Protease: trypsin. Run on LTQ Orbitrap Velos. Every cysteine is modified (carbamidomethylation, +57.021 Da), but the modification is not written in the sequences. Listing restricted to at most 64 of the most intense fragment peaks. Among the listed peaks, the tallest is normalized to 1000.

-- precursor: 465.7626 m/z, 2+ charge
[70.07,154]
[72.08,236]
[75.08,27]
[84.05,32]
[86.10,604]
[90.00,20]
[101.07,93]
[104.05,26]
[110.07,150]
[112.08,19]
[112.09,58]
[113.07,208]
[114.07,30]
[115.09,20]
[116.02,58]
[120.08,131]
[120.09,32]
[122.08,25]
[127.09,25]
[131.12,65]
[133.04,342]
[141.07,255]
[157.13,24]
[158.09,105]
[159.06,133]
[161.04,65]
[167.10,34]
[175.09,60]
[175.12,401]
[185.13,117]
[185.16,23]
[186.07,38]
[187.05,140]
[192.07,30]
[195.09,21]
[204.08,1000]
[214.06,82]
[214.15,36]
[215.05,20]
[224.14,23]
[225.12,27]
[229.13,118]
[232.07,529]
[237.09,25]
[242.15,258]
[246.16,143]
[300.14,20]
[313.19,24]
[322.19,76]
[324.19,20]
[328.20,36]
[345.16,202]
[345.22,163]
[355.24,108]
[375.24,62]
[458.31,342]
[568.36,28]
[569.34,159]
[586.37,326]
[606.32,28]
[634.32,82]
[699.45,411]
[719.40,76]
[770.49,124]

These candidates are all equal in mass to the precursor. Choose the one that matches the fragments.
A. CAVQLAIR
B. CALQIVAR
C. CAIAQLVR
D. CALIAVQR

B, sequence CALQIVAR. Number of matched b and y ions: 4 for A, 9 for B, 6 for C and 6 for D.

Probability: 99%
Assigned peaks:
V immonium 72.08
Q-17 immonium 84.05
L/I immonium 86.10
Q immonium 101.07
R-17 immonium 112.09
a1 133.04
int. AL-28 157.13
y1-17 158.09
y1 175.12
int. AL 185.13
a2 204.08
b2-18 214.06
int. LQ-28 214.15
y2-17 229.13
b2 232.07
int. LQ 242.15
y2 246.16
int. ALQ 313.19
y3-17 328.20
b3 345.16
y3 345.22
int. LQI 355.24
y4 458.31
y5-17 569.34
y5 586.37
y6 699.45
y7 770.49